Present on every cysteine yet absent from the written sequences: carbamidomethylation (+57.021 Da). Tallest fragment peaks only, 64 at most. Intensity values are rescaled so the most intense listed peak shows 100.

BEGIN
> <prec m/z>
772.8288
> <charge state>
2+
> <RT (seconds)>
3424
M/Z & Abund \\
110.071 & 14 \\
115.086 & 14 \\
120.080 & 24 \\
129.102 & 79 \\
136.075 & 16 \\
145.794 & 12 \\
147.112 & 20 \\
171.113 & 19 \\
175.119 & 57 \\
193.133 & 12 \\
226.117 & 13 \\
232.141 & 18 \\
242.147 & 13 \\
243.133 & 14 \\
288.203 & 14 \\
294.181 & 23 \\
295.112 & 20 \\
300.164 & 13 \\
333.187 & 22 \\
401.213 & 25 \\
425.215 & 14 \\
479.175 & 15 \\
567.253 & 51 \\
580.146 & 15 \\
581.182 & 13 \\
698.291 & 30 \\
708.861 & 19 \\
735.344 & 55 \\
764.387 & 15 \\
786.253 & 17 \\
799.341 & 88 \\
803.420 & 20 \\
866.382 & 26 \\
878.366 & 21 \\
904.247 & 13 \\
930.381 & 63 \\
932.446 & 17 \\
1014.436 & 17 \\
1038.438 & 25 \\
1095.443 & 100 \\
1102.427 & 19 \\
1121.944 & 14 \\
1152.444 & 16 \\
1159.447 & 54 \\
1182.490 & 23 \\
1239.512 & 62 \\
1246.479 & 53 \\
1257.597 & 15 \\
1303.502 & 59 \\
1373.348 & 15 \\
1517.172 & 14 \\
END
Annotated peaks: y7 799.34 | y8 930.38 | y13 1303.50 | y1 175.12 | y7-CH4SO 735.34 | y11 1159.45 | y12 1246.48 | y5 567.25 | y6 698.29 | y8-CH4SO 866.38 | y12-CH4SO 1182.49 | y3 333.19 | y10 1102.43 | y2 232.14 | b6-H2O 425.22 | b3 242.15
Top candidate: AGLGSGGDMTMSM[Oxidation]TGR
Est. probability: 95%
Modified residues: oxidation on M13
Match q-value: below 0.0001
Protein: Coiled-coil domain-containing protein 9 (Ccdc9, Q8VC31)
Species: Mus musculus

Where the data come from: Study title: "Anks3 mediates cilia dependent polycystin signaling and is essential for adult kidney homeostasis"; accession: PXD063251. Organism(s): Mus musculus. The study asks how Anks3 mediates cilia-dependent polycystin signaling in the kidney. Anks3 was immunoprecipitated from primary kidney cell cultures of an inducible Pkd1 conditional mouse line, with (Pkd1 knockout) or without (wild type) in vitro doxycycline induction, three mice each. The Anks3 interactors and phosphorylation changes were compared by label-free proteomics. Recorded for this sample: strain: Pkd1 flox/flox; Pax8rtTA; TetOCre; material: primary kidney cell culture; extract: anti-Anks3 immunoprecipitate, 75 kDa gel band. The protease used was trypsin. Run on Q Exactive Plus.